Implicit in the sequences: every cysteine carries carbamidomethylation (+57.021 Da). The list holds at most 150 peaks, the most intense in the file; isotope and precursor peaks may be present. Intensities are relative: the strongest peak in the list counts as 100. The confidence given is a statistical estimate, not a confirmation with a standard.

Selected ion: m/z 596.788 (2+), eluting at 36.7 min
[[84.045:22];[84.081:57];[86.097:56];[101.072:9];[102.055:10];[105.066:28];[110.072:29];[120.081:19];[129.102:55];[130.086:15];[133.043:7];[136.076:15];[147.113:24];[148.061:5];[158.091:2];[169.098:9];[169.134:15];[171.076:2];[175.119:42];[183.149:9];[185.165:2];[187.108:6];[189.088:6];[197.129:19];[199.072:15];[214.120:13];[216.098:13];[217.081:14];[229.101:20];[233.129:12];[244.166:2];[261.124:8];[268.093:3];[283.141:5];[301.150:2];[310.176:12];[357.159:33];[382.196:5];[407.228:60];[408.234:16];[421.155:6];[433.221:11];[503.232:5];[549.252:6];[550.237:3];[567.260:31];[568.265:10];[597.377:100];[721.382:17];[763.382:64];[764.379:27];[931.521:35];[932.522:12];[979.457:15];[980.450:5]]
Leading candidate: GGVSEPVCPYK (confidence 99%)
Molecular formula: C52H81N13O17S; Intensity explained: 49%; Neutral mass: 1191.561 Da
What each peak is: 84.05 immonium E-H2O, 84.08 immonium K-NH3, 102.06 immonium E, 129.10 y1-H2O, 130.09 y1-NH3, 133.04 immonium C(cam), 136.08 immonium Y, 147.11 y1, 214.12 b3, 283.14 b4-H2O, 301.15 b4, 310.18 y2, 357.16 int PVC, 382.20 y6^2+, 407.23 y3, 408.23 y3 13C, 421.16 int CPY, 549.25 y4-H2O, 550.24 y4-NH3, 567.26 y4, 568.27 y4 13C, 763.38 y6, 764.38 y6 13C, 979.46 y8

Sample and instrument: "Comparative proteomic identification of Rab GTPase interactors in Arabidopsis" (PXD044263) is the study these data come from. The biological source of the sample is Arabidopsis thaliana. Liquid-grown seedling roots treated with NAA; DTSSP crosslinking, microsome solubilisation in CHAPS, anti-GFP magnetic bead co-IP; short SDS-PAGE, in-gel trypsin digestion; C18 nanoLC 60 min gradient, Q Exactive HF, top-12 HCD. The enzyme used for digestion was trypsin.